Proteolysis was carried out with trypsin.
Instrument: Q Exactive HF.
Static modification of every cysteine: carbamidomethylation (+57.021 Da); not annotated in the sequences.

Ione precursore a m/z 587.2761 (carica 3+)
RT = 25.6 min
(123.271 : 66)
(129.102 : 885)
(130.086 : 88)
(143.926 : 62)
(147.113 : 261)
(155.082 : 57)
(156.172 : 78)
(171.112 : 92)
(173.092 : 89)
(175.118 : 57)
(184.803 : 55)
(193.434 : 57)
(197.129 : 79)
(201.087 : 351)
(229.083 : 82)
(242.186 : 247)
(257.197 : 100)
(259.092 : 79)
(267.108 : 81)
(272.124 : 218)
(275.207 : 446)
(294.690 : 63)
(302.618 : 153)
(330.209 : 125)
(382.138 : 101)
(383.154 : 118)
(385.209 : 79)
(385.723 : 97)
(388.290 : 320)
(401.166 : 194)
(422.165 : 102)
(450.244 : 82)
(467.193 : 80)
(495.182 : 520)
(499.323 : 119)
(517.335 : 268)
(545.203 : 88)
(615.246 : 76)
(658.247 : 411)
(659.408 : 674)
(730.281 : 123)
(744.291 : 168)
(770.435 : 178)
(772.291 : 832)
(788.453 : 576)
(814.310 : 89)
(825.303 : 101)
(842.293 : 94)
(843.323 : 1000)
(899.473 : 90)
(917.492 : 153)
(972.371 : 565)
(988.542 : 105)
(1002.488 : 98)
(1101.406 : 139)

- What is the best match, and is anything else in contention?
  {"(ac)-ADEHYNAEEAAEIKK": "99%"}

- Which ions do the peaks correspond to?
  129.102	y1-H2O+
130.086	y1-NH3+
147.113	y1+
201.087	a2+
229.083	b2+
242.186	internal-IK
257.197	y2-H2O+
259.092	internal-EE
267.108	internal-EH
272.124	internal-EAA
275.207	y2+
294.690	y5++
330.209	y6++
382.138	internal-DEH
385.209	internal-AAEI
385.723	y7-H2O++
388.290	y3+
401.166	internal-AEEA
422.165	b7++
450.244	y8-H2O++
495.182	b4+
499.323	y4-H2O+
517.335	y4+
545.203	internal-DEHY
658.247	b5+
659.408	y6+
744.291	a6+
770.435	y7-H2O+
772.291	b6+
788.453	y7+
825.303	b7-H2O+
843.323	b7+
899.473	y8-H2O+
917.492	y8+
972.371	b8+
988.542	y9+
1101.406	b9+

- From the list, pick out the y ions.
  y1, y2, y3, y4, y5, y6, y7, y8 and y9.

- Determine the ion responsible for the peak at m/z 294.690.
  The annotation at m/z 294.690 is y5++, which stands for the last 5 residues (AEIKK), charge 2+.